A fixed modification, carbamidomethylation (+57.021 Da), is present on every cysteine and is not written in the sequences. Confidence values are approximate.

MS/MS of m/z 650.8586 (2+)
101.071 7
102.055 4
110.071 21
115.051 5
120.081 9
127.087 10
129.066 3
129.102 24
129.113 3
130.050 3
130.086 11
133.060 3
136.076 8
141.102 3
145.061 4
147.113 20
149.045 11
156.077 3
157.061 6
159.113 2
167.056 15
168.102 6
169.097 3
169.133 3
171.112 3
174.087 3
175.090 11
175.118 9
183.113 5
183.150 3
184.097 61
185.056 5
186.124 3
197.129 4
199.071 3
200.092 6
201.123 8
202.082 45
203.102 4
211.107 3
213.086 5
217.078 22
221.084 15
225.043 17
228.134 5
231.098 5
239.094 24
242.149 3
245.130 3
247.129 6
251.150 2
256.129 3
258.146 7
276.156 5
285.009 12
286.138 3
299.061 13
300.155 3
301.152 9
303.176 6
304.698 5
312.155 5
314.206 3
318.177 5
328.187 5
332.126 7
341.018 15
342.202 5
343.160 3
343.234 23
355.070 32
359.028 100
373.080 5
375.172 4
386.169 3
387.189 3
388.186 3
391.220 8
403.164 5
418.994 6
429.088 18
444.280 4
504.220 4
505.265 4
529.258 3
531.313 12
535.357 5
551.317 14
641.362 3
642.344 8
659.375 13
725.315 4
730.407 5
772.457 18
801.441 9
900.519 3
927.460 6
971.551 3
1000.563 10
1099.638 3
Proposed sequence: SNVK(succ)IQSTPVK
Confidence in the match: near certain
Formula: C56H97N15O20
Share of listed intensity explained: 24%
Backbone bonds with an ion: 8 of 10
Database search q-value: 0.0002
Protein: Ras-related protein Rab-1A (Rab1a, P62821)
Protein's organism: Mus musculus
Precursor neutral mass: 1299.703 Da
Assignments: 101.071 Q immonium, 129.102 y1-H2O, 130.086 y1-NH3, 147.113 y1, 174.087 a2, 185.056 b2-NH3, 202.082 b2, 286.138 STP internal, 301.152 b3, 343.234 y3, 444.280 y4, 529.258 b4, 531.313 y5, 641.362 y6-H2O, 642.344 b5, 659.375 y6, 772.457 y7, 1000.563 y8, 1099.638 y9

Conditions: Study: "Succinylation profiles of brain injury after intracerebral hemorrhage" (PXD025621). The sample analysed here came from Mus musculus. Protease used: trypsin. The instrument in this experiment was Q Exactive HF; ions were fragmented by HCD.